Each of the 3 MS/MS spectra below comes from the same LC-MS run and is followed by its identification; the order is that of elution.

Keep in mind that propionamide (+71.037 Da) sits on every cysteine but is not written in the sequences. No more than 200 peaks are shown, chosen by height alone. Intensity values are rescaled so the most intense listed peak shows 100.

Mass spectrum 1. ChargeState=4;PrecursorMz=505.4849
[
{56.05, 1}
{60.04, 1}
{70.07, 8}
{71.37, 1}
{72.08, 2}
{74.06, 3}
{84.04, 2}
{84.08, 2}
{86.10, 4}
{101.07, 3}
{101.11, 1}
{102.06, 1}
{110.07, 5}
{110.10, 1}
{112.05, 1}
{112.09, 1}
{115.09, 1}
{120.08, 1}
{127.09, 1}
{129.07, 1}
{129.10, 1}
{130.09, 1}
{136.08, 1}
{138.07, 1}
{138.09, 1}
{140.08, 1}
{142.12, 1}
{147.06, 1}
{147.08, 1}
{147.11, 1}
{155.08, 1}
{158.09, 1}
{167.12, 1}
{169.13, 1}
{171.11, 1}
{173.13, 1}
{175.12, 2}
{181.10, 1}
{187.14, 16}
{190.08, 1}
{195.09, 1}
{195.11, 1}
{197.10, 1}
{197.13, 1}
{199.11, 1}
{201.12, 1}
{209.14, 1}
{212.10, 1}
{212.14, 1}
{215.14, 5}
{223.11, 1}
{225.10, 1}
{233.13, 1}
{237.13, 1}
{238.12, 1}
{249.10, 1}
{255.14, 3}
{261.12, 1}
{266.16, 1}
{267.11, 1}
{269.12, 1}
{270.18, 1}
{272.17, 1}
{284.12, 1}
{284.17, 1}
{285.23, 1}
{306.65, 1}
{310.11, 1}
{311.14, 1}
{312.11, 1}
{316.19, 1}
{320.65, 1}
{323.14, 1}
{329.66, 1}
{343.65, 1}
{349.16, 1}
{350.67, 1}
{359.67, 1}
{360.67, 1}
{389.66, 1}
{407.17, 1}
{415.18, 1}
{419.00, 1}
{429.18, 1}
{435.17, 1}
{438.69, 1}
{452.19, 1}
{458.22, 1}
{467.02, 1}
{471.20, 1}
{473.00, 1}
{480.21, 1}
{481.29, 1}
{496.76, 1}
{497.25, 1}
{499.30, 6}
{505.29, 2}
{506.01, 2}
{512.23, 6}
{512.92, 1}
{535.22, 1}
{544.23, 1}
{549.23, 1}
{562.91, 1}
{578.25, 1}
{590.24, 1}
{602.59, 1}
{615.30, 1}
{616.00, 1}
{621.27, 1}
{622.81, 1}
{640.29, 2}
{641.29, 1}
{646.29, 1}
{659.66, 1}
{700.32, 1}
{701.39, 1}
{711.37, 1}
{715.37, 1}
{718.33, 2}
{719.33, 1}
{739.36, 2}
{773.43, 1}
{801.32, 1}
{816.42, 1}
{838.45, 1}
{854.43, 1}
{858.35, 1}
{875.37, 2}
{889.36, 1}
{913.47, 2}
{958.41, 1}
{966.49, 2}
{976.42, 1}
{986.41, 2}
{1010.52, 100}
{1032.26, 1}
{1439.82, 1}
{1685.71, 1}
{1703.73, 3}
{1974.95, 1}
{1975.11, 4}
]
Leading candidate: TLTPGGHAEHDGQPYCHK (high, 90%)
Matched intensity: 27% | Bonds covered: 8 of 17 | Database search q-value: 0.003 | Protein: Cysteine-rich protein 2 (CRIP2, P52943) | Neutral mass: 2017.910 Da
Labelled peaks:
187.14  a2
70.07  P immonium
110.07  H immonium
215.14  b2
86.10  L/I immonium
74.06  y1^2
1703.73  y15
101.07  Q immonium
718.33  y5
84.08  K-NH3 immonium
84.04  E-H2O immonium
129.10  y1-H2O
1685.71  y15-H2O
284.17  y2
147.11  y1
359.67  y5^2
458.22  y3
136.08  Y immonium
130.09  y1-NH3
102.06  E immonium
621.27  y4
266.16  y2-H2O
311.14  y4^2
316.19  b3
435.17  internal-PYC
578.25  y9^2
310.11  internal-HDG
212.10  internal-PGG
101.11  K immonium
349.16  internal-PGGH
415.18  y6-NH3^2
323.14  internal-GGHA
197.13  b2-H2O
719.33  y5 iso1

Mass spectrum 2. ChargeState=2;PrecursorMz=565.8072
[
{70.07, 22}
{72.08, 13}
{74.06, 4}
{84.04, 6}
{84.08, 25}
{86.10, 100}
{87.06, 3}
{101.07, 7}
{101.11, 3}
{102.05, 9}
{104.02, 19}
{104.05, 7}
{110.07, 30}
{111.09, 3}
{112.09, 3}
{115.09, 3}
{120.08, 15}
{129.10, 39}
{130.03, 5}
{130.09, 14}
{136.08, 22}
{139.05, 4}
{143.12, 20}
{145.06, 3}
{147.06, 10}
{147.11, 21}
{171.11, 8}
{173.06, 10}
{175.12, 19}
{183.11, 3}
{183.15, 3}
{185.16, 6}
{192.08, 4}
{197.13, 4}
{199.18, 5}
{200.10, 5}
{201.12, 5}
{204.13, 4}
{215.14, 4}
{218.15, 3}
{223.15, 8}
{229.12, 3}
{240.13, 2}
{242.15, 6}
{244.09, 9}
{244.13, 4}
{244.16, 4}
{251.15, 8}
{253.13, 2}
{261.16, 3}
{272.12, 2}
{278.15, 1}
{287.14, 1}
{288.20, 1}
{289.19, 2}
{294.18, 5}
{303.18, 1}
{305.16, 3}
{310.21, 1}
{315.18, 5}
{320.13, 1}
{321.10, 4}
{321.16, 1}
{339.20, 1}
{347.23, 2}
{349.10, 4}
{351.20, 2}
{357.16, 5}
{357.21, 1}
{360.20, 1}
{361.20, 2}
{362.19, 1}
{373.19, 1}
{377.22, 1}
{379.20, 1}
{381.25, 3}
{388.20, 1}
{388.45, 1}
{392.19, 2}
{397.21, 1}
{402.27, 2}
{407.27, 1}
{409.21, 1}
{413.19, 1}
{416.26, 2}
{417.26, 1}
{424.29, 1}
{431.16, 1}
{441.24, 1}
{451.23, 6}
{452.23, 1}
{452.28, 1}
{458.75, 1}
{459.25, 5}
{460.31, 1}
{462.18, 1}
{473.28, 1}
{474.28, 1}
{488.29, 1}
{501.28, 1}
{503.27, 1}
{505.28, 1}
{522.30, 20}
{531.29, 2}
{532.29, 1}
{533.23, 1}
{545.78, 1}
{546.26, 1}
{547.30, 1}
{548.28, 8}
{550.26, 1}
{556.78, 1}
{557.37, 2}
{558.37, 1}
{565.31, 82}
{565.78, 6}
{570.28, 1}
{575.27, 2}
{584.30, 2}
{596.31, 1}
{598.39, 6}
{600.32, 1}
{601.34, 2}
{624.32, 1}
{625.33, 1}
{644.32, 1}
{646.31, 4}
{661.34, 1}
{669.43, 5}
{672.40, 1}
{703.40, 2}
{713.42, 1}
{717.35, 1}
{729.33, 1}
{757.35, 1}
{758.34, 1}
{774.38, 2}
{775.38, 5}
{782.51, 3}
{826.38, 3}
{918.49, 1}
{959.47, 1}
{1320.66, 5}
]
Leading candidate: CCIAPVLAAK (high, 90%)
Matched intensity: 36% | Bonds covered: 7 of 9 | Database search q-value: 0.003 | Protein: Glutamine amidotransferase-like class 1 domain-containing protein 3, mitochondrial (GATD3, P0DPI2) | Neutral mass: 1129.600 Da
Labelled peaks:
86.10  L/I immonium
129.10  y1-H2O
84.08  K-NH3 immonium
70.07  P immonium
147.11  y1
130.09  y1-NH3
72.08  V immonium
147.06  a1
598.39  y6
201.12  y2-NH3
669.43  y7
321.10  a2
349.10  b2
782.51  y8
381.25  internal-IAPV
218.15  y2
101.11  K immonium
402.27  y4
289.19  y3
452.28  internal-PVLAA
310.21  internal-PVL
462.18  b3
729.33  b6

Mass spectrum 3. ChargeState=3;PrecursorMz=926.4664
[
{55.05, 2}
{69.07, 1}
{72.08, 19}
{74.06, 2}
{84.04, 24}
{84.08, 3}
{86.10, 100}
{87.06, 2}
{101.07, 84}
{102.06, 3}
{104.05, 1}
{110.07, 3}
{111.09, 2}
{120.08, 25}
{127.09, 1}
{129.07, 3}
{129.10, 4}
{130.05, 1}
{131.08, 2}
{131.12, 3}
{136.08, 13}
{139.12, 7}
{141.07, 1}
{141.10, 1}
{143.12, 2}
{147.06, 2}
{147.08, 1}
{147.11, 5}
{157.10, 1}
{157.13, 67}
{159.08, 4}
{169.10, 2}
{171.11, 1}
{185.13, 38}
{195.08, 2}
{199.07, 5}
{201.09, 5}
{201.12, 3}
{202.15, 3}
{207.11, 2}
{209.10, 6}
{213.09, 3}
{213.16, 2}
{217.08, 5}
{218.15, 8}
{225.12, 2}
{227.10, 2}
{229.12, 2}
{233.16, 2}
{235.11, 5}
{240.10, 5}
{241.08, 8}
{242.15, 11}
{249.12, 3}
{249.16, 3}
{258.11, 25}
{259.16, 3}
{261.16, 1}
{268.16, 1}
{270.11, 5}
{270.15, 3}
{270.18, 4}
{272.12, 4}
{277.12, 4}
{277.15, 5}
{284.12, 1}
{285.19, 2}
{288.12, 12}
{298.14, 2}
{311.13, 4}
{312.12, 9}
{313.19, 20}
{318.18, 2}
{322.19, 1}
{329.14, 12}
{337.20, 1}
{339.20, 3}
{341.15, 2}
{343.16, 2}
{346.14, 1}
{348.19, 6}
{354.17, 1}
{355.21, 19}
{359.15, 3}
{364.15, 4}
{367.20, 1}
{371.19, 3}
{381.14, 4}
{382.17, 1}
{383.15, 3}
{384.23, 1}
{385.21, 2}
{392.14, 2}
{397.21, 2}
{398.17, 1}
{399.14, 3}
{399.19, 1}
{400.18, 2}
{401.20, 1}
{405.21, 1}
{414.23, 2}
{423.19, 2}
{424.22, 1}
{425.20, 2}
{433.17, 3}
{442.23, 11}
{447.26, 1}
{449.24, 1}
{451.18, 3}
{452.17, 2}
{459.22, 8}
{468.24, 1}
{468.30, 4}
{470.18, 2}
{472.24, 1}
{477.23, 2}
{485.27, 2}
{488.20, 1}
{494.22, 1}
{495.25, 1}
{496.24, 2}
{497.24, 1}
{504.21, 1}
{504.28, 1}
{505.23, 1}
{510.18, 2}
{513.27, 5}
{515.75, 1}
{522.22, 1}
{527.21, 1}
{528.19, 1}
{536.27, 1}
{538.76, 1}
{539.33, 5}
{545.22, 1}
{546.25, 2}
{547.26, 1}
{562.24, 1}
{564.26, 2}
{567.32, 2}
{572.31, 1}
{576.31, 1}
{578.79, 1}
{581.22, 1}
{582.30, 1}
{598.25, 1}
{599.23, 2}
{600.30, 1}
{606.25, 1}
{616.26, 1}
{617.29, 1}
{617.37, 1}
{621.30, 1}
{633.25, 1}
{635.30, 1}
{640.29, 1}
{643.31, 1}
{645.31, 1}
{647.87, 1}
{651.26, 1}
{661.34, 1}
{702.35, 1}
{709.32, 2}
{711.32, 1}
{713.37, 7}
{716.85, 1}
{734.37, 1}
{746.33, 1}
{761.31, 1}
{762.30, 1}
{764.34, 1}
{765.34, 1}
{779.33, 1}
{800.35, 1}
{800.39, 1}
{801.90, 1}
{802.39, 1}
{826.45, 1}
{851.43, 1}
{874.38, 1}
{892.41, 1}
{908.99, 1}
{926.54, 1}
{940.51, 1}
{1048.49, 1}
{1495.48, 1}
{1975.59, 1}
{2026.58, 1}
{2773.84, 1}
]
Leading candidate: ALQEASEAYLVGLFEDTNLCAIHAK (high, 90%)
Matched intensity: 80% | Bonds covered: 17 of 24 | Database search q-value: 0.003 | Neutral mass: 2776.377 Da
Labelled peaks:
86.10  L/I immonium
101.07  Q immonium
157.13  a2
185.13  b2
258.11  internal-QE
120.08  F immonium
84.04  E-H2O immonium
313.19  b3
72.08  V immonium
355.21  y3
136.08  Y immonium
329.14  internal-QEA
288.12  internal-EAS
442.23  b4
242.15  internal-LQ
218.15  y2
713.37  y6
209.10  internal-HA
348.19  internal-AYL
539.33  y5
235.11  internal-AY
147.11  y1
270.11  internal-EAS-H2O
513.27  b5
199.07  internal-SE-H2O
240.10  internal-QE-H2O
277.15  internal-YL
201.09  internal-EA
217.08  internal-SE
270.18  internal-LVG
129.10  y1-H2O
311.13  internal-QEA-H2O
277.12  internal-FE
364.15  internal-EAY
249.16  internal-YL-CO
102.06  E immonium
110.07  H immonium
451.18  internal-SEAY
201.12  y2-NH3
249.12  internal-FE-CO
84.08  K-NH3 immonium
371.19  internal-LQE
359.15  internal-ASEA
213.16  internal-LV
74.06  y1^2
496.24  b5-NH3
392.14  internal-FED
425.20  b4-NH3
318.18  internal-GLF
207.11  internal-AY-CO
143.12  internal-GL-CO
285.19  a3
477.23  internal-EAYL
233.16  internal-LF-CO
87.06  N immonium
414.23  a4
485.27  a5
171.11  internal-GL
157.10  internal-VG
826.45  y7
261.16  internal-LF
495.25  b5-H2O
337.20  y3-H2O
716.85  y12^2
346.14  internal-EAY-H2O
505.23  internal-LFED
322.19  internal-AIH
940.51  y8
424.22  b4-H2O
600.30  b6
851.43  y15^2
801.90  y14^2
578.79  y10^2
643.31  y11^2

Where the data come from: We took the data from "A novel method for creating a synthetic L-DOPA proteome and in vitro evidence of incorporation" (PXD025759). The sample analysed here came from Homo sapiens. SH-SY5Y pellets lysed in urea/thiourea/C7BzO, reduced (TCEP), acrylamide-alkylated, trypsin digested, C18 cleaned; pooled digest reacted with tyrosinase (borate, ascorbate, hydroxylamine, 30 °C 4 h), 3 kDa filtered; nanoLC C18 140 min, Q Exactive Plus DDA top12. Experimental condition: strain: SH-SY5Y; material: cell lysate tryptic digest (pooled, untreated cells); treatment: none (unconverted control digest); dose: none. The sample was digested using trypsin.